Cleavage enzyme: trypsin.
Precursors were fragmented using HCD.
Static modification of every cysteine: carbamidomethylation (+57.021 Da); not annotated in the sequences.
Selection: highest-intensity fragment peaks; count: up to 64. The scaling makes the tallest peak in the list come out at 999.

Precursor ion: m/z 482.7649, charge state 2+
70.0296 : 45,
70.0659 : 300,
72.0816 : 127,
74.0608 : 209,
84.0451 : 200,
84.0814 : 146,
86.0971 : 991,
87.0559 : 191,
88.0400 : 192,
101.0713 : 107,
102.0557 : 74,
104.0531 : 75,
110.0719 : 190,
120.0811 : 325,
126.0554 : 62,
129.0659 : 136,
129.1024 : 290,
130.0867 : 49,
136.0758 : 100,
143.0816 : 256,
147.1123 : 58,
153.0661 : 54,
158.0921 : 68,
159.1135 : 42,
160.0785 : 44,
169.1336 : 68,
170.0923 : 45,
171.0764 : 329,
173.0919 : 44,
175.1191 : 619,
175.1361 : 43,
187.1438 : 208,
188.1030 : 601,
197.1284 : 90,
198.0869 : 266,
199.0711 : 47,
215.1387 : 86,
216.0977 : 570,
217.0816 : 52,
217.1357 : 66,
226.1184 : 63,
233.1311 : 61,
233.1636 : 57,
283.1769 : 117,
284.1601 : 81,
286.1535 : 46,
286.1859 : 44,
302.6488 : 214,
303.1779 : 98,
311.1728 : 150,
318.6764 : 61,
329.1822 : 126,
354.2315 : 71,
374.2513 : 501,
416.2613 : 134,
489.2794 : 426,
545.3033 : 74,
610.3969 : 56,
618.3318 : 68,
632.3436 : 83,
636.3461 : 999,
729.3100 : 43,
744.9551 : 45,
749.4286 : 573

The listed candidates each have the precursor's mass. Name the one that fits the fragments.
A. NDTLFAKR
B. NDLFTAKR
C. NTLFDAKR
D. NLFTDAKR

The answer is C. Matches (b and y ions) = 2 for A, 2 for B, 8 for C and 3 for D.

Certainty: 0.99
Fragment annotation: 74.0608 imm T, 84.0814 imm K-NH3, 86.0971 imm L/I, 87.0559 a1, 88.0400 imm D, 120.0811 imm F, 158.0921 y1-NH3, 175.1191 y1, 187.1438 TL-CO internal, 188.1030 a2, 197.1284 TL-H2O internal, 198.0869 b2-H2O, 199.0711 b2-NH3, 215.1387 TL internal, 216.0977 b2, 286.1859 y2-NH3, 311.1728 b3-H2O, 318.6764 y5++, 329.1822 b3, 374.2513 y3, 489.2794 y4, 618.3318 y5-H2O, 636.3461 y5, 749.4286 y6